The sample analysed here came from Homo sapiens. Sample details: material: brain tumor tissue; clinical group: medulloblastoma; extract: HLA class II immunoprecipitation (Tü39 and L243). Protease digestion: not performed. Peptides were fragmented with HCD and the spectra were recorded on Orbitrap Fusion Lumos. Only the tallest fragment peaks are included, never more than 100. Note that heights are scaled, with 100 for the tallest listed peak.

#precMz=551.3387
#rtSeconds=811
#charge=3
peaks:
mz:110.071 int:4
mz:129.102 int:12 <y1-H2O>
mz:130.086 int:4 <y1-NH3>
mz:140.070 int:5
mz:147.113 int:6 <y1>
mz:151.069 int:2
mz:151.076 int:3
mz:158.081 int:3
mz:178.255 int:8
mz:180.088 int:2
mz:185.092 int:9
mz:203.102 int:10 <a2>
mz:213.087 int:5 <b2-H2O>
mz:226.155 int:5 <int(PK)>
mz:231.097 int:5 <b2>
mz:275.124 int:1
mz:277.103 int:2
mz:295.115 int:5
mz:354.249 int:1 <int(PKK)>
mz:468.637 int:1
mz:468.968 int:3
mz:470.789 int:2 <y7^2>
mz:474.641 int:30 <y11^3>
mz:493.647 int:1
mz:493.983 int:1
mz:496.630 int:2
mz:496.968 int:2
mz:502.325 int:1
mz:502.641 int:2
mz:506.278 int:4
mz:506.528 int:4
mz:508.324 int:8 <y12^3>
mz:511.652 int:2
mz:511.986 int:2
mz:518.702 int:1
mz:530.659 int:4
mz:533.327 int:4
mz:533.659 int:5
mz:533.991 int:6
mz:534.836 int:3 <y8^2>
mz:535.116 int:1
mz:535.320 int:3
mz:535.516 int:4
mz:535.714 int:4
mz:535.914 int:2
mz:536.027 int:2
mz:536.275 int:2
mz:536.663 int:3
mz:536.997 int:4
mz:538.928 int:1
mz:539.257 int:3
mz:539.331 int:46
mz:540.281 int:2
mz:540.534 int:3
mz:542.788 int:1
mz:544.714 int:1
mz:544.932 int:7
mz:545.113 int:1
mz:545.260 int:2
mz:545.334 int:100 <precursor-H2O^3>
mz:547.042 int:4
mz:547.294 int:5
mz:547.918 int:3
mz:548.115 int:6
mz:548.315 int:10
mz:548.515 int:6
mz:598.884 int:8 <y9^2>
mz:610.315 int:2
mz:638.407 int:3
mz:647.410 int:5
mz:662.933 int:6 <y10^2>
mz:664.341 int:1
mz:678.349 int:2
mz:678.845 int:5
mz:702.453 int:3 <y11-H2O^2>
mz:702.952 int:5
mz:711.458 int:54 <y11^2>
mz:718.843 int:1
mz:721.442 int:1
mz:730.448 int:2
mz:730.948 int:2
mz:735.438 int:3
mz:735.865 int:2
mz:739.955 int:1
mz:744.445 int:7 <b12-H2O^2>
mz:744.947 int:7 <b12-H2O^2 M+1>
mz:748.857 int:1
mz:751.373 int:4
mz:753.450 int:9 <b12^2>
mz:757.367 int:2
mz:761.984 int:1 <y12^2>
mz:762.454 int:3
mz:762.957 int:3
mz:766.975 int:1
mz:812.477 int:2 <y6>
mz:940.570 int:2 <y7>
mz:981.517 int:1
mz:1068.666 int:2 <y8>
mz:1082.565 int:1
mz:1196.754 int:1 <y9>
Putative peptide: ETPKKKKKRFSFK (prob. 0.99)
Theoretical neutral mass: 1650.9933 Da; Share of listed intensity explained: 52%; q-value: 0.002; From protein: Myristoylated alanine-rich C-kinase substrate (MARCKS, P29966); Precursor neutral mass: 1650.994 Da